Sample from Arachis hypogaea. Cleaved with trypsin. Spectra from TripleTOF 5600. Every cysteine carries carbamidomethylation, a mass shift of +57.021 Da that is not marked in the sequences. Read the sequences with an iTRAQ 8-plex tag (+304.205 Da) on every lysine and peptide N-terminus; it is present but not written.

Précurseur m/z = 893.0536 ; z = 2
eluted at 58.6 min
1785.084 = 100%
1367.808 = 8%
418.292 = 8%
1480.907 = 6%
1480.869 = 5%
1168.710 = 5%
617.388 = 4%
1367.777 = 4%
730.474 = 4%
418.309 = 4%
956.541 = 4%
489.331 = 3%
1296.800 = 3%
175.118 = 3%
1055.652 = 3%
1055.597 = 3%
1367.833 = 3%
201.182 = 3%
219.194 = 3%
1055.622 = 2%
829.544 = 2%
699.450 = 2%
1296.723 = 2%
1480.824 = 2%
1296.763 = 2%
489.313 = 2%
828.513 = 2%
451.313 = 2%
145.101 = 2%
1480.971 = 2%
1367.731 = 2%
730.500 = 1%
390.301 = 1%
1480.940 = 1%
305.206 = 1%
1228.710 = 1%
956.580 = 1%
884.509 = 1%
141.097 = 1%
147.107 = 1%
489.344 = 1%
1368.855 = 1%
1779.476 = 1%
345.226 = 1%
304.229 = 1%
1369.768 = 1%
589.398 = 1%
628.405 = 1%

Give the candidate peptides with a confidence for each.
  LAQLVQEAALVAVR: 99%

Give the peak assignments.
precursor at 1785.084, y13 at 1367.808, b1 at 418.292, y11 at 1168.710, b3 at 617.388, b4 at 730.474, y9 at 956.541, b2 at 489.331, y1 at 175.118, y10 at 1055.622, b5 at 829.544, y7 at 699.450, y12 at 1296.763, a1 at 390.301, b9 at 1228.710, y3 at 345.226, a3 at 589.398, y6 at 628.405

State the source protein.
AAA+ ATPase domain-containing protein (Ahy_B03g064520, A0A444ZZQ0), residues 662 to 675; number of other genes with the same peptide: 1.

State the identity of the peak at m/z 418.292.
The m/z 418.292 peak is b1, meaning the first residue (L), charge 1+.

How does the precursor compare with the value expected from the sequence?
Compared with the calculated m/z (893.0486), the error amounts to +5.6 ppm.

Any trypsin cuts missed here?
The peptide contains none.